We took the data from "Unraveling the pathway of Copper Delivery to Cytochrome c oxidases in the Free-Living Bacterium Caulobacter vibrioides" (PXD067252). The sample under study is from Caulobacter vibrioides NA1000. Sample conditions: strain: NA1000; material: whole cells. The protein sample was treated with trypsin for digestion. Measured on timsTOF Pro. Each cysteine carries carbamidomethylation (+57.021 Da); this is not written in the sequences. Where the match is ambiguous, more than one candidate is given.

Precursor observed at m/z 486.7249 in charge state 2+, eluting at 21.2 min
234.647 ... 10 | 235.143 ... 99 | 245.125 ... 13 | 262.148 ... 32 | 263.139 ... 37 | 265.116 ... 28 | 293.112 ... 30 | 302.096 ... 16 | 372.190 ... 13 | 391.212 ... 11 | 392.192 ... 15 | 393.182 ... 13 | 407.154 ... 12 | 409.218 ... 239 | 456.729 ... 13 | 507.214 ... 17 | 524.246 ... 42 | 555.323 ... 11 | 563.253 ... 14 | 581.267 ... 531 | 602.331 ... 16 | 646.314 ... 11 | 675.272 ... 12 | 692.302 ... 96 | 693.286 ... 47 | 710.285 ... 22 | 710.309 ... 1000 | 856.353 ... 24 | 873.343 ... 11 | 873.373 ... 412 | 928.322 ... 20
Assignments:
y(2) +SR 262.148
y(3) +F 409.218
y(4) +D 524.246
y(5) +G 581.267
y(6) +E 710.309
y(7) +Y 873.373
b(2) +VY 263.139
y(3)-H2O 391.212
y(3)-NH3 392.192
y(4)-NH3 507.214
y(5)-H2O 563.253
y(6)-H2O 692.302
y(7)-NH3 856.353
b(2)-H2O 245.125
b(6)-H2O 693.286
a(2) 235.143
int. YE-CO 265.116
int. YE 293.112
int. EGD 302.096
int. GDFS 407.154
Possible sequences:
#1 VYEGDFSR	confident, 99%
Modified residues: none
Molecular formula: C43H61N11O15
Precursor error: +0.4 ppm
Matched intensity: 95%
Backbone bonds with an ion: 6 of 7
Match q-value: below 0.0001
Stretches of unproven order: S7-R8